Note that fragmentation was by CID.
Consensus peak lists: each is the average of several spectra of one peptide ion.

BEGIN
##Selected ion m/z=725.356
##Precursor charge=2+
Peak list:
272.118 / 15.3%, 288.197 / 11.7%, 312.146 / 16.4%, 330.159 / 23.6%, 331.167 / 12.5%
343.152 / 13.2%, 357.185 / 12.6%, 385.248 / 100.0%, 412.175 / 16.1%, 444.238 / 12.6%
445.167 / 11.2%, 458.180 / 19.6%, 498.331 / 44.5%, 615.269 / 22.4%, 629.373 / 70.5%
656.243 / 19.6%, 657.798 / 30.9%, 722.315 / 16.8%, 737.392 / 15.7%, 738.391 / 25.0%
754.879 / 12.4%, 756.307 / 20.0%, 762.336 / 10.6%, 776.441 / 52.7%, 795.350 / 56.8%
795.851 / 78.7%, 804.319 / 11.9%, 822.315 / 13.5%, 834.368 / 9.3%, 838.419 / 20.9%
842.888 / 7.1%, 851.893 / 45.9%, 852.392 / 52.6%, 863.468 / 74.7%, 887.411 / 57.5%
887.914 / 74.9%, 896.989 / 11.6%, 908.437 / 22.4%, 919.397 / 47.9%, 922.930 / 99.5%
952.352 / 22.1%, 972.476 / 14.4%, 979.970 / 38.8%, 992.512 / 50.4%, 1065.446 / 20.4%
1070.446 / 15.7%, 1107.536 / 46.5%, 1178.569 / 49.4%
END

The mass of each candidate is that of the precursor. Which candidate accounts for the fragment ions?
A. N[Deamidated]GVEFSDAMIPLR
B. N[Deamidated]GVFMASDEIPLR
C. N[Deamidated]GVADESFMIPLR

The answer is C, N[Deamidated]GVADESFMIPLR. Matched b and y ions per candidate: 8 for A, 7 for B and 14 for C.

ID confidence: very strong, 99%
Labelled peaks:
385.248: y3
863.468: y7
629.373: y5
776.441: y6
992.512: y8
1178.569: y10
1107.536: y9
498.331: y4
952.352: b9
1065.446: b10
458.180: b5
656.243: b7-H2O
272.118: b3
343.152: b4
288.197: y2